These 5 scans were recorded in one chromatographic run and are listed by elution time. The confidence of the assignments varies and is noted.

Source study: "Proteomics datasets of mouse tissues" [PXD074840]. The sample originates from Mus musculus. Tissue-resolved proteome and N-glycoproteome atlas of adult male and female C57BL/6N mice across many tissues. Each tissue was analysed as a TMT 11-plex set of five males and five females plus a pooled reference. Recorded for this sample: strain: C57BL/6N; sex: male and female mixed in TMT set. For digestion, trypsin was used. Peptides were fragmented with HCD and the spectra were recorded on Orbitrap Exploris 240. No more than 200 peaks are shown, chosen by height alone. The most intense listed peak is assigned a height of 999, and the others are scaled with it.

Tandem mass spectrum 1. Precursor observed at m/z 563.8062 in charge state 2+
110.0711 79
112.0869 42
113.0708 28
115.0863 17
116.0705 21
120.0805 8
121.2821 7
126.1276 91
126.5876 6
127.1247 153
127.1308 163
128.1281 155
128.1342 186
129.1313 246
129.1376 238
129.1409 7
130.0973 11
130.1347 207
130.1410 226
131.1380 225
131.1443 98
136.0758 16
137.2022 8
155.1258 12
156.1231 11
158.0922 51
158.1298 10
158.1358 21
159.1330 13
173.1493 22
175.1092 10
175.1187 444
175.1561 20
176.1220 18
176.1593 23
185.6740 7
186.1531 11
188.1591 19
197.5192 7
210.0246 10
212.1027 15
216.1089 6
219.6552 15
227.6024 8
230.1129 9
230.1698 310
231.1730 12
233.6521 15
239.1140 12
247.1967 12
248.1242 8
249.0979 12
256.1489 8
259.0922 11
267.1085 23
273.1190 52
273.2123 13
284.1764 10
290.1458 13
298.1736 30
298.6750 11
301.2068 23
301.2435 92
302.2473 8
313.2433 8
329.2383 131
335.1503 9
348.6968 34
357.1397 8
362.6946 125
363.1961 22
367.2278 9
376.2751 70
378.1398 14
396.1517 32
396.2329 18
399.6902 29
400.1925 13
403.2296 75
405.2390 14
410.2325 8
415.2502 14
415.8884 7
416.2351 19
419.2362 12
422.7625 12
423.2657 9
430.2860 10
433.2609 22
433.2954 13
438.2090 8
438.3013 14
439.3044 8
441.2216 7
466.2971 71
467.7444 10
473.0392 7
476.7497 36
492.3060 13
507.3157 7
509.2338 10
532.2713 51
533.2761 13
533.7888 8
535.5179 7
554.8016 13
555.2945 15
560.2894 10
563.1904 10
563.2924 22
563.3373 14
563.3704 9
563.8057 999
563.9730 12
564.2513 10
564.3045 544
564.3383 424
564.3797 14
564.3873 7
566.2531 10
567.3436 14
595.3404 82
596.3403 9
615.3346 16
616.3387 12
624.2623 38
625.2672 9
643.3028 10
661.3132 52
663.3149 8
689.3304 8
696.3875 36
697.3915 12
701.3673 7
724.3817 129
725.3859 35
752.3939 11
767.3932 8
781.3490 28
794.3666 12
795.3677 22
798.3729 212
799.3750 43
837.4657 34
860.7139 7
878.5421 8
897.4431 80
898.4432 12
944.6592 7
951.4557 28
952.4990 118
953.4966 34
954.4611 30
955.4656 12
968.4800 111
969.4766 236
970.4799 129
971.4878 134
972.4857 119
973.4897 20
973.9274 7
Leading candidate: [+229.1629]-VHEEIDR
ID confidence: 50%
Other possibilities: [+229.1629]-VHEELDR (prob. 50%)
Precursor neutral mass: 1125.598 Da
Annotated peaks, assuming the first: 110.0711 -> imm. H; 112.0869 -> imm. R-NH3; 126.1276 -> reporter; 127.1247 -> reporter; 127.1308 -> reporter; 128.1281 -> reporter; 128.1342 -> reporter; 129.1313 -> reporter; 129.1376 -> reporter; 129.1409 -> reporter; 130.1347 -> reporter; 130.1410 -> reporter; 131.1380 -> reporter; 131.1443 -> reporter; 158.0922 -> y1-NH3; 175.1187 -> y1; 176.1220 -> y1 13C; 230.1698 -> tag ion; 231.1730 -> tag ion 13C; 239.1140 -> int HE-CO; 249.0979 -> int HE-H2O; 259.0922 -> int EE; 267.1085 -> int HE; 273.1190 -> y2-NH3; 290.1458 -> y2; 301.2435 -> a1; 302.2473 -> a1 13C; 329.2383 -> b1; 362.6946 -> b4++; 363.1961 -> b4++ 13C; 378.1398 -> int HEE-H2O; 396.1517 -> int HEE; 399.6902 -> y6++; 400.1925 -> y6++ 13C; 403.2296 -> y3; 410.2325 -> b5-H2O++; 419.2362 -> b5++; 438.3013 -> a2; 439.3044 -> a2 13C; 466.2971 -> b2; 467.7444 -> b6-H2O++; 476.7497 -> b6++; 509.2338 -> int HEEI; 532.2713 -> y4; 533.2761 -> y4 13C; 554.8016 -> precursor-H2O++; 555.2945 -> precursor-NH3++; 563.8057 -> precursor++; 564.3045 -> precursor++ 13C; 567.3436 -> a3; 595.3404 -> b3; 596.3403 -> b3 13C; 643.3028 -> y5-H2O; 661.3132 -> y5; 696.3875 -> a4; 697.3915 -> a4 13C; 724.3817 -> b4; 725.3859 -> b4 13C; 781.3490 -> y6-NH3; 798.3729 -> y6; 799.3750 -> y6 13C; 837.4657 -> b5; 952.4990 -> b6; 953.4966 -> b6 13C

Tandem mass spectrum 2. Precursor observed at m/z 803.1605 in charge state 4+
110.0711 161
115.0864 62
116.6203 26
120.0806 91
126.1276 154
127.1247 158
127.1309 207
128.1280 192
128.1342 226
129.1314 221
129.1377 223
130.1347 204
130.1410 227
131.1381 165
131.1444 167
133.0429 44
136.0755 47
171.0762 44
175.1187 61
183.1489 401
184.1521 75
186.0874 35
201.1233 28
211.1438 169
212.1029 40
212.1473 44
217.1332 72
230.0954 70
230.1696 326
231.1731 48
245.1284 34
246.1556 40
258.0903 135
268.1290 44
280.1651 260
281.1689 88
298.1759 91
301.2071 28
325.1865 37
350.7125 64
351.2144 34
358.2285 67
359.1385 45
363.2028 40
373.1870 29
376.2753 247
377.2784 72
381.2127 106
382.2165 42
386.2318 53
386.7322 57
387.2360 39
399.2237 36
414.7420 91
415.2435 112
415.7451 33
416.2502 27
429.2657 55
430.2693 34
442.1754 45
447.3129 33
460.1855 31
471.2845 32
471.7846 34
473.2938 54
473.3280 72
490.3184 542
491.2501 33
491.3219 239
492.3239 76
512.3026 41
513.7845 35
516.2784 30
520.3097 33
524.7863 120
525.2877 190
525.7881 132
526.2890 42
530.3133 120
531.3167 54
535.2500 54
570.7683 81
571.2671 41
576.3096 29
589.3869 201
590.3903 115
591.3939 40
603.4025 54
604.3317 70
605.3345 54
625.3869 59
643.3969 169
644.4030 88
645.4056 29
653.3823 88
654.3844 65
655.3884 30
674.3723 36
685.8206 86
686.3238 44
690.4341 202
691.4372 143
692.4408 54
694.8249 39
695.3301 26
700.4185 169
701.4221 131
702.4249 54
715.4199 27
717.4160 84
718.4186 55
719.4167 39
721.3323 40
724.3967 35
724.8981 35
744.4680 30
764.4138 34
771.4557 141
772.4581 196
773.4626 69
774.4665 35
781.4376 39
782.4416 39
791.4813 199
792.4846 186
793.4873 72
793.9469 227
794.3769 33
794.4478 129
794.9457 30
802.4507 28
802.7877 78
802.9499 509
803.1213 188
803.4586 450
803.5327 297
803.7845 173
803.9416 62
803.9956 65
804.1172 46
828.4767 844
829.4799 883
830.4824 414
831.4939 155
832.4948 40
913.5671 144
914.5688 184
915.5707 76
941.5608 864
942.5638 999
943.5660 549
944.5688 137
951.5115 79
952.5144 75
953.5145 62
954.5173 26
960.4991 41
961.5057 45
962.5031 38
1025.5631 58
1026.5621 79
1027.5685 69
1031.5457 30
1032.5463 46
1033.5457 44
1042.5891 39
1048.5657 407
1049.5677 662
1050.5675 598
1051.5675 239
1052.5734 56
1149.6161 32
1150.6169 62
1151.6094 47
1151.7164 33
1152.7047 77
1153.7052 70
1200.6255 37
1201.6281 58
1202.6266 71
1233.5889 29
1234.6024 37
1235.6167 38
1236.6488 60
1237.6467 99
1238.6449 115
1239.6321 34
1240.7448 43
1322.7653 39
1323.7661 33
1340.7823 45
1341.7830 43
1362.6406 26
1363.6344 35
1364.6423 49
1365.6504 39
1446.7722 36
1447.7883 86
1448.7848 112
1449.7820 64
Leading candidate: [+229.1629]-EANHLC[+57.0215]DAFTAQAGQPINPNPMLNK[+229.1629]
ID confidence: 90%
Modified residues: a TMT 6/10/11-plex tag on the N-terminus, carbamidomethylation on C6 and a TMT 6/10/11-plex tag on K25
Theoretical neutral mass: 3208.6163 Da
Precursor mass error: -1.1 ppm
Cleavages seen: 8 of 24
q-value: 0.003
Taxon: Mus musculus
Precursor neutral mass: 3208.613 Da
Residues the ladder does not order: E1-D7, F9-T10, A11-Q12, A13-N18, P19-M22
Annotated peaks: 110.0711 -> imm. H; 120.0806 -> imm. F; 126.1276 -> reporter; 127.1247 -> reporter; 127.1309 -> reporter; 128.1280 -> reporter; 128.1342 -> reporter; 129.1314 -> reporter; 129.1377 -> reporter; 130.1347 -> reporter; 130.1410 -> reporter; 131.1381 -> reporter; 131.1444 -> reporter; 133.0429 -> imm. C(cam); 230.1696 -> tag ion; 231.1731 -> tag ion 13C; 376.2753 -> y1; 377.2784 -> y1 13C; 473.2938 -> y2-NH3; 490.3184 -> y2; 491.3219 -> y2 13C; 492.3239 -> y2 13C2; 535.2500 -> b7++; 570.7683 -> b8++; 571.2671 -> b8++ 13C; 603.4025 -> y3; 685.8206 -> b10-H2O++; 686.3238 -> b10-H2O++ 13C; 694.8249 -> b10++; 695.3301 -> b10++ 13C; 717.4160 -> y4-NH3; 718.4186 -> y4-NH3 13C; 719.4167 -> y4-NH3 13C2; 721.3323 -> b11-H2O++; 794.3769 -> b12++; 1025.5631 -> y7-NH3; 1042.5891 -> y7

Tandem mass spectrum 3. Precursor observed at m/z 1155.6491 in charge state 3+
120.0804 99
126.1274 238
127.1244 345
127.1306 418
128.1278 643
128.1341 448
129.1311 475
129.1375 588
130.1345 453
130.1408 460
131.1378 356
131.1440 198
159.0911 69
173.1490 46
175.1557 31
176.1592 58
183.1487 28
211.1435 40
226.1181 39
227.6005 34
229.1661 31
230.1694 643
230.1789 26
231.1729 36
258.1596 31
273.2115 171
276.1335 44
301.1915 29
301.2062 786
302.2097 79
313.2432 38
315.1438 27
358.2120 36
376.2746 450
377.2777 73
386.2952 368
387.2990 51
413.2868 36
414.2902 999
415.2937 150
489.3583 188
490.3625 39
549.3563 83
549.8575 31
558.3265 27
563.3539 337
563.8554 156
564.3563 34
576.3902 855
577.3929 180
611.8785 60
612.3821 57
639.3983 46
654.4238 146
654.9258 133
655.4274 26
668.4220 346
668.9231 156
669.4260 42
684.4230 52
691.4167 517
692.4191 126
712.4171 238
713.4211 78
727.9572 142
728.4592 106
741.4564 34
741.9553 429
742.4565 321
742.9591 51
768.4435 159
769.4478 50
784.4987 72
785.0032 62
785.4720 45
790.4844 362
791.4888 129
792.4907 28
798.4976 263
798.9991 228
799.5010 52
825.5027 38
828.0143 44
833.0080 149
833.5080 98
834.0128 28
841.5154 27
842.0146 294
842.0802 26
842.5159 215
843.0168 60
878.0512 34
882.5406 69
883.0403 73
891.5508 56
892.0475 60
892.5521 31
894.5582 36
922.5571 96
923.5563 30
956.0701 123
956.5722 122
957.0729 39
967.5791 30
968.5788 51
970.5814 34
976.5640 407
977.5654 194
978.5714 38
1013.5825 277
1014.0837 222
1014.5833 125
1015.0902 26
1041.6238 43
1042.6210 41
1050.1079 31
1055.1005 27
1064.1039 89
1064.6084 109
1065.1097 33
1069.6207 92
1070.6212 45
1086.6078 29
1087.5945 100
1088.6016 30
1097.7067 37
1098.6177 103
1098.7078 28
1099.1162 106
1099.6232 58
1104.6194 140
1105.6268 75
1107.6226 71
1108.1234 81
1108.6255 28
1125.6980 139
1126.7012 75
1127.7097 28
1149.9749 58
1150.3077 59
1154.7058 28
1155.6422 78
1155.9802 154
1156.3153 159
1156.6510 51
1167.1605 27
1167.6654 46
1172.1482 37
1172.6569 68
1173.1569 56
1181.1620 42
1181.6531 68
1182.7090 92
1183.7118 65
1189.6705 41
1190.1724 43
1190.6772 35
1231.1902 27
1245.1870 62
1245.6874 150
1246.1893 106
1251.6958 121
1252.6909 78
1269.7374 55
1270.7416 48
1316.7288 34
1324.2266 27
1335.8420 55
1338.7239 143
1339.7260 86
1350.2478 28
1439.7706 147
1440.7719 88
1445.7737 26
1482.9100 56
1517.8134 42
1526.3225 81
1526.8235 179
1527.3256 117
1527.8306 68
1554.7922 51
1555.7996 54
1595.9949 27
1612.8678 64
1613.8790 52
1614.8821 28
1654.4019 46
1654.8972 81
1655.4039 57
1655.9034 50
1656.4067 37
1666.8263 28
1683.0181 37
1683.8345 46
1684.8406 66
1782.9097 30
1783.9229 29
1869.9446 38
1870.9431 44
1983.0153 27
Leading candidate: [+229.1629]-AIPQEK[+229.1629]PIFLSVEDTSFQWVDSLK[+229.1629]
ID confidence: 99%
Modified residues: a TMT 6/10/11-plex tag on the N-terminus, a TMT 6/10/11-plex tag on K6 and a TMT 6/10/11-plex tag on K24
Theoretical neutral mass: 3463.9211 Da
Precursor mass error: +1.2 ppm
Cleavages seen: 22 of 23
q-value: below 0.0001
Taxon: Mus musculus
Precursor neutral mass: 3463.925 Da
Residues the ladder does not order: P3-Q4
Annotated peaks: 120.0804 -> imm. F; 126.1274 -> reporter; 127.1244 -> reporter; 127.1306 -> reporter; 128.1278 -> reporter; 128.1341 -> reporter; 129.1311 -> reporter; 129.1375 -> reporter; 130.1345 -> reporter; 130.1408 -> reporter; 131.1378 -> reporter; 131.1440 -> reporter; 159.0911 -> imm. W; 183.1487 -> int IP-CO; 211.1435 -> int IP; 226.1181 -> int PQ; 230.1694 -> tag ion; 231.1729 -> tag ion 13C; 273.2115 -> a1; 276.1335 -> int FQ; 301.2062 -> b1; 302.2097 -> b1 13C; 315.1438 -> int QW; 358.2120 -> int PIF; 376.2746 -> y1; 377.2777 -> y1 13C; 386.2952 -> a2; 387.2990 -> a2 13C; 414.2902 -> b2; 415.2937 -> b2 13C; 489.3583 -> y2; 490.3625 -> y2 13C; 558.3265 -> int PIFLS; 563.3539 -> b6++; 563.8554 -> b6++ 13C; 564.3563 -> b6++ 13C2; 576.3902 -> y3; 577.3929 -> y3 13C; 611.8785 -> b7++; 612.3821 -> b7++ 13C; 639.3983 -> b4; 668.4220 -> b8++; 668.9231 -> b8++ 13C; 669.4260 -> b8++ 13C2; 691.4167 -> y4; 692.4191 -> y4 13C; 712.4171 -> int PQEK[+229.1629]; 713.4211 -> int PQEK[+229.1629] 13C; 741.9553 -> b9++; 742.4565 -> b9++ 13C; 742.9591 -> b9++ 13C2; 768.4435 -> b5; 769.4478 -> b5 13C; 790.4844 -> y5; 791.4888 -> y5 13C; 792.4907 -> y5 13C2; 798.4976 -> b10++; 798.9991 -> b10++ 13C; 799.5010 -> b10++ 13C2; 833.0080 -> b11-H2O++; 833.5080 -> b11-H2O++ 13C; 834.0128 -> b11-H2O++ 13C2; 842.0146 -> b11++; 842.5159 -> b11++ 13C; 843.0168 -> b11++ 13C2; 882.5406 -> b12-H2O++; 883.0403 -> b12-H2O++ 13C; 891.5508 -> b12++; 892.0475 -> b12++ 13C; 892.5521 -> b12++ 13C2; 922.5571 -> int PQEK[+229.1629]PI; 923.5563 -> int PQEK[+229.1629]PI 13C; 956.0701 -> b13++; 956.5722 -> b13++ 13C; 957.0729 -> b13++ 13C2; 976.5640 -> y6; 977.5654 -> y6 13C; 978.5714 -> y6 13C2; 1013.5825 -> b14++; 1014.0837 -> b14++ 13C; 1014.5833 -> b14++ 13C2; 1015.0902 -> b14++ 13C3; 1055.1005 -> b15-H2O++; 1064.1039 -> b15++; 1064.6084 -> b15++ 13C; 1065.1097 -> b15++ 13C2; 1086.6078 -> y7-H2O; 1087.5945 -> y7-NH3; 1088.6016 -> y7-NH3 13C; 1097.7067 -> a6; 1098.6177 -> b16-H2O++; 1098.7078 -> a6 13C; 1099.1162 -> b16-H2O++ 13C; 1099.6232 -> b16-H2O++ 13C2; 1104.6194 -> y7; 1105.6268 -> y7 13C; 1107.6226 -> b16++; 1108.1234 -> b16++ 13C; 1108.6255 -> b16++ 13C2; 1125.6980 -> b6; 1126.7012 -> b6 13C; 1127.7097 -> b6 13C2; 1149.9749 -> precursor-NH3+++; 1150.3077 -> precursor-NH3+++ 13C; 1155.6422 -> precursor+++; 1155.9802 -> precursor+++ 13C; 1156.3153 -> precursor+++ 13C2; 1156.6510 -> precursor+++ 13C3; 1172.1482 -> b17-H2O++; 1172.6569 -> b17-H2O++ 13C; 1173.1569 -> b17-H2O++ 13C2; 1181.1620 -> b17++; 1245.1870 -> b18++; 1245.6874 -> b18++ 13C; 1246.1893 -> b18++ 13C2; 1251.6958 -> y8; 1252.6909 -> y8 13C; 1335.8420 -> b8; 1338.7239 -> y9; 1339.7260 -> y9 13C; 1439.7706 -> y10; 1440.7719 -> y10 13C; 1482.9100 -> b9; 1517.8134 -> y22-NH3++; 1526.3225 -> y22++; 1526.8235 -> y22++ 13C; 1527.3256 -> y22++ 13C2; 1527.8306 -> y22++ 13C3; 1554.7922 -> y11; 1555.7996 -> y11 13C; 1595.9949 -> b10; 1666.8263 -> y12-NH3; 1683.0181 -> b11; 1683.8345 -> y12; 1684.8406 -> y12 13C; 1782.9097 -> y13; 1783.9229 -> y13 13C; 1869.9446 -> y14; 1870.9431 -> y14 13C; 1983.0153 -> y15

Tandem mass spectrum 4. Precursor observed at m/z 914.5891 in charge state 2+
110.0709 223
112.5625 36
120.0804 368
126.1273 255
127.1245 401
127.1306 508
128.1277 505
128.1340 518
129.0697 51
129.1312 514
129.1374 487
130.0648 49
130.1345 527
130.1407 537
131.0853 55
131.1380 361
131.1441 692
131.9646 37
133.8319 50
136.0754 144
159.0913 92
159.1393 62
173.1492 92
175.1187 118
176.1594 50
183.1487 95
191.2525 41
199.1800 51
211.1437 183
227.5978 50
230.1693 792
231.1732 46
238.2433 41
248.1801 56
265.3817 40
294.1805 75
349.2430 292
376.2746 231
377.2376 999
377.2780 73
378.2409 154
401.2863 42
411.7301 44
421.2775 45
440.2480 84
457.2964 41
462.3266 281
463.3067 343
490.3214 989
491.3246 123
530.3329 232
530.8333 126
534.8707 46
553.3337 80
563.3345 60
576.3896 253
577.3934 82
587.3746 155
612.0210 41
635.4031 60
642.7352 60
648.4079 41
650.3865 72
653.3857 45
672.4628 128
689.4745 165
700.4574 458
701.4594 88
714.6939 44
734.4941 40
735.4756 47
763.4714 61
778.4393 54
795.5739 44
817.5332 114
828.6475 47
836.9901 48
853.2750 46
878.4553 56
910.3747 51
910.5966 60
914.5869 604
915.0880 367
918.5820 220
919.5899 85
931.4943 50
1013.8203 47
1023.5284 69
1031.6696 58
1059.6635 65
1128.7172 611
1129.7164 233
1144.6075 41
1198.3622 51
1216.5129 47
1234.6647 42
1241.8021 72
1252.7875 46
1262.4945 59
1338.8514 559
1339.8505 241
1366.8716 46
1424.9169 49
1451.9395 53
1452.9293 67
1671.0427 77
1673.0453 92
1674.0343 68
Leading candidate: [+229.1629]-FLPLPLTQLLSK[+229.1629]
ID confidence: 99%
Modified residues: a TMT 6/10/11-plex tag on the N-terminus and a TMT 6/10/11-plex tag on K12
Theoretical neutral mass: 1827.1639 Da
Precursor mass error: -0.2 ppm
Cleavages seen: 11 of 11
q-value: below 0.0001
Taxon: Mus musculus
Precursor neutral mass: 1827.164 Da
Residues the ladder does not order: none
Annotated peaks: 120.0804 -> imm. F; 126.1273 -> reporter; 127.1245 -> reporter; 127.1306 -> reporter; 128.1277 -> reporter; 128.1340 -> reporter; 129.1312 -> reporter; 129.1374 -> reporter; 130.1345 -> reporter; 130.1407 -> reporter; 131.1380 -> reporter; 131.1441 -> reporter; 183.1487 -> int LP-CO; 211.1437 -> int LP; 230.1693 -> tag ion; 231.1732 -> tag ion 13C; 349.2430 -> a1; 376.2746 -> y1; 377.2376 -> b1; 377.2780 -> y1 13C; 378.2409 -> b1 13C; 421.2775 -> int LPLP; 440.2480 -> int PLTQ; 462.3266 -> a2; 463.3067 -> y2; 490.3214 -> b2; 491.3246 -> b2 13C; 553.3337 -> int PLTQL; 576.3896 -> y3; 577.3934 -> y3 13C; 587.3746 -> b3; 650.3865 -> int PLPLTQ; 672.4628 -> a4; 689.4745 -> y4; 700.4574 -> b4; 701.4594 -> b4 13C; 817.5332 -> y5; 910.5966 -> b6; 914.5869 -> precursor++; 915.0880 -> precursor++ 13C; 918.5820 -> y6; 919.5899 -> y6 13C; 1031.6696 -> y7; 1128.7172 -> y8; 1129.7164 -> y8 13C; 1241.8021 -> y9; 1252.7875 -> b9; 1338.8514 -> y10; 1339.8505 -> y10 13C; 1451.9395 -> y11

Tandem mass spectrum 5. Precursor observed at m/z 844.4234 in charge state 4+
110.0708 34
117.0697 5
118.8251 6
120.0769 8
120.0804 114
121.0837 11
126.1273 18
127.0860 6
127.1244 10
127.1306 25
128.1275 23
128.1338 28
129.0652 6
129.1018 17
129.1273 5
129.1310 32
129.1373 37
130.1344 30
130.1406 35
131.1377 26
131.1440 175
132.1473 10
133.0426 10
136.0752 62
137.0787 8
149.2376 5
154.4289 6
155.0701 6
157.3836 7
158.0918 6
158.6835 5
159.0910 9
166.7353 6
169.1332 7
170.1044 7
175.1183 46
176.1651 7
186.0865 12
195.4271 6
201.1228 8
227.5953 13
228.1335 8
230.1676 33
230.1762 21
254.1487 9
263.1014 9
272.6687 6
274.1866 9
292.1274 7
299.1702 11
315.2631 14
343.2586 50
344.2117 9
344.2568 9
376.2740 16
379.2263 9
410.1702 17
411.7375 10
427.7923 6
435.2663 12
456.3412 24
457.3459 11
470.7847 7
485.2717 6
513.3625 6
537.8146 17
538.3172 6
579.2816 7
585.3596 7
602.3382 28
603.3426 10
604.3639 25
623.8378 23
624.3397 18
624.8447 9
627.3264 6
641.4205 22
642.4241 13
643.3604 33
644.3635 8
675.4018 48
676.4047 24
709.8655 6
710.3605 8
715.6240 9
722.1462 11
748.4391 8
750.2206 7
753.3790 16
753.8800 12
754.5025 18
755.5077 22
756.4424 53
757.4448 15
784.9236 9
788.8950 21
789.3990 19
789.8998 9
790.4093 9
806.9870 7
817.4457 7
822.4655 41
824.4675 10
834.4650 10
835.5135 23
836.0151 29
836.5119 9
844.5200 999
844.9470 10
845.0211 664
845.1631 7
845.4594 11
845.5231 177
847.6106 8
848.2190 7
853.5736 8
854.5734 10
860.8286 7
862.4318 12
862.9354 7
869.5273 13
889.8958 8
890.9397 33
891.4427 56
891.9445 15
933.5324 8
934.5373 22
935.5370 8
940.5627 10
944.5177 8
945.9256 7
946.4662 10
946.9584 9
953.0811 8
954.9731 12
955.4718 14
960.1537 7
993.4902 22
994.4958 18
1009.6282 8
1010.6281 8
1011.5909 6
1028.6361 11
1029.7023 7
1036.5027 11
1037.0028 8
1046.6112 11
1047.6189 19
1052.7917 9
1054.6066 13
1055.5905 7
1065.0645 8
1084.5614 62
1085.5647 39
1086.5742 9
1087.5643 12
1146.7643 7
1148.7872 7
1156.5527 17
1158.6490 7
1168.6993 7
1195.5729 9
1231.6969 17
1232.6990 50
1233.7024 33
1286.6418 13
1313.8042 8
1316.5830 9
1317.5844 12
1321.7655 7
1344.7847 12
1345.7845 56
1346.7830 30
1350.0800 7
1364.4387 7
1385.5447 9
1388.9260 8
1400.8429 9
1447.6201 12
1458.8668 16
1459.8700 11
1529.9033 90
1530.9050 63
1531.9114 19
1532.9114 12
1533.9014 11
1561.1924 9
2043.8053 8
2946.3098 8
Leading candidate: [+229.1629]-GTSPALIANIAENSVLFMC[+57.0215]YGFC[+57.0215]QQVVR
ID confidence: 90%
Modified residues: a TMT 6/10/11-plex tag on the N-terminus, carbamidomethylation on C19 and carbamidomethylation on C23
Theoretical neutral mass: 3373.6824 Da
Precursor mass error: -5.3 ppm
Cleavages seen: 11 of 27
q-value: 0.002
Taxon: Mus musculus
Precursor neutral mass: 3373.664 Da
Residues the ladder does not order: G1-A5, I10-F17, G21-V26
Annotated peaks: 120.0804 -> imm. F; 121.0837 -> imm. F 13C; 126.1273 -> reporter; 127.1244 -> reporter; 127.1306 -> reporter; 128.1275 -> reporter; 128.1338 -> reporter; 129.1273 -> reporter; 129.1310 -> reporter; 129.1373 -> reporter; 130.1344 -> reporter; 130.1406 -> reporter; 131.1377 -> reporter; 131.1440 -> reporter; 132.1473 -> reporter 13C; 133.0426 -> imm. C(cam); 136.0752 -> imm. Y; 137.0787 -> imm. Y 13C; 158.0918 -> y1-NH3; 175.1183 -> y1; 230.1676 -> tag ion; 274.1866 -> y2; 299.1702 -> int IAN; 643.3604 -> b5; 644.3635 -> b5 13C; 756.4424 -> b6; 757.4448 -> b6 13C; 869.5273 -> b7; 940.5627 -> b8; 993.4902 -> y8; 994.4958 -> y8 13C; 1054.6066 -> b9; 1156.5527 -> y9; 1316.5830 -> y10; 1317.5844 -> y10 13C; 1447.6201 -> y11
Further peaks fit a co-eluting peptide: [+229.1629]-LIGQIVSSITASLR, 2+, precursor 844.02. Ions: 641.4205 -> b4; 754.5025 -> b5; 834.4650 -> y8; 853.5736 -> b6; 933.5324 -> y9; 1046.6112 -> y10; 1231.6969 -> y12; 1344.7847 -> y13